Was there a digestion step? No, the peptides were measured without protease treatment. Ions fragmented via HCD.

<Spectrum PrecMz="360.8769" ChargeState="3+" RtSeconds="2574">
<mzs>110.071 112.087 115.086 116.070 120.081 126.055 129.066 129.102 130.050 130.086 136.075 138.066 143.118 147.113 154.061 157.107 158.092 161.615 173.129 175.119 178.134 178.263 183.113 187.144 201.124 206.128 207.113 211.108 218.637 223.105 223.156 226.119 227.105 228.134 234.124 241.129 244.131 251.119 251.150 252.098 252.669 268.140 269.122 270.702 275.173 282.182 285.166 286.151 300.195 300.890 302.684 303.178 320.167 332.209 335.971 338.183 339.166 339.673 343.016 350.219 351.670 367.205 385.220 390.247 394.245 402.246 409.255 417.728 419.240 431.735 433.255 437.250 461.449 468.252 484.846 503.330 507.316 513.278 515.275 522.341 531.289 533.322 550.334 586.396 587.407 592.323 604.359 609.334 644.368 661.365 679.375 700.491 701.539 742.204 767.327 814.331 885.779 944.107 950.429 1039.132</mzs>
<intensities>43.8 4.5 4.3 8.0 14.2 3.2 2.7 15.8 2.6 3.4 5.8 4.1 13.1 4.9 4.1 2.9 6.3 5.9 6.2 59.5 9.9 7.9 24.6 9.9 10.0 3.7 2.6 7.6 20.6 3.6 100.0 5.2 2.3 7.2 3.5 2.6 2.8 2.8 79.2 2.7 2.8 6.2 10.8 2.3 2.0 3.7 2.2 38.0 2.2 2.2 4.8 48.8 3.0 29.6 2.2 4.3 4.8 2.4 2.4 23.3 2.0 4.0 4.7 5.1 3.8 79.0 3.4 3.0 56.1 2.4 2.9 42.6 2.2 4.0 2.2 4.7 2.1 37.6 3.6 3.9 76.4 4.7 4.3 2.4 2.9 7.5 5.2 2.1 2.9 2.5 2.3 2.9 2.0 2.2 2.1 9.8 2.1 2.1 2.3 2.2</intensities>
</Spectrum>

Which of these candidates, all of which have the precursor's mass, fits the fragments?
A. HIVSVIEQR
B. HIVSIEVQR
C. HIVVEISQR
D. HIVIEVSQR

Select B (HIVSIEVQR).

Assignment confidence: almost certain, 99%
Peaks accounted for: 110.071: imm. H; 112.087: imm. R-NH3; 157.107: y1-H2O; 158.092: y1-NH3; 173.129: SI-CO internal; 175.119: y1; 183.113: SI-H2O internal; 201.124: SI internal; 223.156: a2; 228.134: VQ internal; 251.150: b2; 285.166: y2-H2O; 286.151: y2-NH3; 303.178: y2; 332.209: b3-H2O; 350.219: b3; 385.220: y3-NH3; 402.246: y3; 409.255: a4; 419.240: b4-H2O; 437.250: b4; 513.278: y4-H2O; 522.341: a5; 531.289: y4; 550.334: b5; 644.368: y5; 661.365: b6-H2O; 679.375: b6